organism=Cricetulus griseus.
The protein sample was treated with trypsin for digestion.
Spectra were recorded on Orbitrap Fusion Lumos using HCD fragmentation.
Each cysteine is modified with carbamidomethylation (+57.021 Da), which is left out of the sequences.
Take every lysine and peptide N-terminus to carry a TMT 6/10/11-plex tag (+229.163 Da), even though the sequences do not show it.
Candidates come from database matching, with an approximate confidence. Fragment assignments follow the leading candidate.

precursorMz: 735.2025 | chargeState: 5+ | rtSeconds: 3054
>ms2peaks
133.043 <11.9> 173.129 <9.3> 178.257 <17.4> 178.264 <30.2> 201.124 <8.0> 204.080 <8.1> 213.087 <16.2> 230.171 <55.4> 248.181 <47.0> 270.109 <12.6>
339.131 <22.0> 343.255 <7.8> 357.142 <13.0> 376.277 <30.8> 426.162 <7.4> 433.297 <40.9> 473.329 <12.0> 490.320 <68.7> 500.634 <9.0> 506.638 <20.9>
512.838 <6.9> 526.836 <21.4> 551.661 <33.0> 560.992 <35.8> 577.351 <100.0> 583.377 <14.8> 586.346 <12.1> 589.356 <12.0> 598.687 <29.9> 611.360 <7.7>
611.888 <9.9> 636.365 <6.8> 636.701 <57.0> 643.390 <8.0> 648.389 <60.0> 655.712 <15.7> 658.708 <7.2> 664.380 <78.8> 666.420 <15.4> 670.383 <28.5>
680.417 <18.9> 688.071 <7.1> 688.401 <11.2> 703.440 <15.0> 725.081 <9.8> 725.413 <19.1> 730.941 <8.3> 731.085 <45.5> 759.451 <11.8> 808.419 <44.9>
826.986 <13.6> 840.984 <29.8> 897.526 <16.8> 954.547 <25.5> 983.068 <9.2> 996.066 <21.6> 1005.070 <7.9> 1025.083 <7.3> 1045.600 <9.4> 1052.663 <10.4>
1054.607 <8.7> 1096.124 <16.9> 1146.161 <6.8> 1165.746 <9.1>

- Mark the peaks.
  133.04 is immonium C(cam), 173.13 is int TV-CO, 201.12 is int TV, 213.09 is int PD, 230.17 is cleaved tag, 270.11 is int PDG, 343.26 is b1, 357.14 is int SPDG, 376.28 is y1, 433.30 is y2, 490.32 is y3, 506.64 is b10+++, 526.84 is b5++, 560.99 is b11+++, 577.35 is y4, 583.38 is b6++, 598.69 is b12+++, 611.89 is b7++, 636.70 is b13+++, 648.39 is y5, 670.38 is b14+++, 680.42 is b8++, 730.94 is b9++, 759.45 is b10++, 808.42 is y6, 840.98 is b11++, 897.53 is b12++, 954.55 is b13++, 996.07 is b14-H2O++, 1005.07 is b14++, 1045.60 is b15-H2O++, 1052.66 is b5, 1054.61 is b15++, 1096.12 is b16-H2O++, 1146.16 is b17-NH3++, 1165.75 is b6

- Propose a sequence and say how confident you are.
  LKTNHIGHTGYLNTVTVSPDGSLCASGGK
Probability: 99%

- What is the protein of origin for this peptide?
  Small ribosomal subunit protein RACK1 (Rack1, A0A8C2MBB0), residues 184 to 212 (shared; other genes: 1).

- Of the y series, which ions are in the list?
  y1, y2, y3, y4, y5 and y6.

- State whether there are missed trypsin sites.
  Missed cleavages: 1; C-terminal to K2.